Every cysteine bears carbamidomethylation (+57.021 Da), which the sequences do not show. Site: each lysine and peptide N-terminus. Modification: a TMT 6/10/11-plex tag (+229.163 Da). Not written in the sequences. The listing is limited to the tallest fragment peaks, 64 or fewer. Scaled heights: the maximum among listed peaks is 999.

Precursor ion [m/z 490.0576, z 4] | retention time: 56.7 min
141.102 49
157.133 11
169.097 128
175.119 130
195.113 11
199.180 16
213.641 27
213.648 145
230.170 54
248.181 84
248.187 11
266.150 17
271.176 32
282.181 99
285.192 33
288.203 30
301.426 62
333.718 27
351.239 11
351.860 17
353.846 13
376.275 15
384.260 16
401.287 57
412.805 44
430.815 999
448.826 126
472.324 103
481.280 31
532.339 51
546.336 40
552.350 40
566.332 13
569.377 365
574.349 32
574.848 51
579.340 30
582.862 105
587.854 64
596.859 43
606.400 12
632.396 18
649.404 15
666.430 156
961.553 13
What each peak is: 175.119 y1 | 230.170 tag ion | 266.150 internal-PPA | 271.176 y2-17 | 282.181 internal-PAL | 285.192 y5^2 | 288.203 y2 | 333.718 y6^2 | 384.260 y3-17 | 401.287 y3 | 472.324 y4 | 481.280 b8-17^2 | 546.336 b9^2 | 552.350 y5-17 | 569.377 y5 | 574.349 y12-17^2 | 582.862 y12^2 | 587.854 b10-18^2 | 596.859 b10^2 | 649.404 y6-17 | 666.430 y6 | 961.553 b8-17
Best hit: RRGPPGAGLTVPPALLR - 99%
Modifications: only the fixed ones
Chemical formula: C85[13C]4H154N27[15N]O21
Calculated mass: 1956.1948 Da
Mass error: +3.3 ppm
Matched intensity: 44%
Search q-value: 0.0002
Precursor neutral mass: 1956.201 Da

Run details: Sample origin: Mus musculus. The sample: run type: fraction series; material: hippocampus; time: 12 months of age; extract: RIPA-insoluble fraction (8 M urea, 2% SDS); tmt mix: wild type and N40K transgenic; fraction: 30. The sample was digested using trypsin. Run on Q Exactive HF, fragmented with HCD.